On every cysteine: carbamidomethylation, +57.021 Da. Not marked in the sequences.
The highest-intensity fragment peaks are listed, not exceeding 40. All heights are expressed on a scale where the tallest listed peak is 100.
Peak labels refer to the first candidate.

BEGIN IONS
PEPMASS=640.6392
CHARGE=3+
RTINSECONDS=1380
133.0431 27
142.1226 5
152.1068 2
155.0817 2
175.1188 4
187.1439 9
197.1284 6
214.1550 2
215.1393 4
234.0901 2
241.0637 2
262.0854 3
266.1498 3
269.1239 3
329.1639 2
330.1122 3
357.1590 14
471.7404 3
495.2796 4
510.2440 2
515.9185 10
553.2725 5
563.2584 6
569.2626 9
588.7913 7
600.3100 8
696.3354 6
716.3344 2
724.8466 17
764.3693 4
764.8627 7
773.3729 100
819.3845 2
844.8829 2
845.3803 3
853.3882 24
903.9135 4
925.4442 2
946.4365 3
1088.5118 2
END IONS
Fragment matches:
175.12 y1 +R
600.31 y6
471.74 y9++ +GER
553.27 y10++ +Y
588.79 y11++ +A
696.34 y13++ +NT
724.85 y14++ +G
773.37 y15++ +P
515.92 y15+++
853.39 y16++ +C
569.26 y16+++
903.91 y17++ +T
215.14 b2 +LT
925.44 y9-NH3
1088.51 y10-NH3
716.33 y14-NH3++
764.37 y15-H2O++
764.86 y15-NH3++
844.88 y16-NH3++
197.13 b2-H2O
357.16 b3-H2O
187.14 a2
155.08 internal-PG
234.09 internal-TC-CO
262.09 internal-TC
269.12 internal-PGN
133.04 immonium C(cam)
845.38 y16-NH3++ M+1
Rank 1: LTCPGNTAYGERPPSGSR (almost certain)
Modifications: only the fixed ones | Molecular formula: C79H126N26O28S | Monoisotopic mass: 1918.8956 Da | Precursor error: +0.1 ppm | Explained intensity: 89% | Bond coverage: 10 of 17 | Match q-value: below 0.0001 | Protein: Peptidyl-prolyl cis-trans isomerase (MXAN_3584, Q1D6E9) | Location: 210-227 | Taxon: Myxococcus xanthus | Measured neutral mass: 1918.896 Da | Order not shown by the fragments: N6-T7, G10-R12, P13-S17

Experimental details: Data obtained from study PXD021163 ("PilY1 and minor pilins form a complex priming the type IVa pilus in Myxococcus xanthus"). Species of origin: Myxococcus xanthus DK 1622. Sample conditions: strain: DK1622 derivative. Peptides were generated by digestion with trypsin. Data acquired on Q Exactive.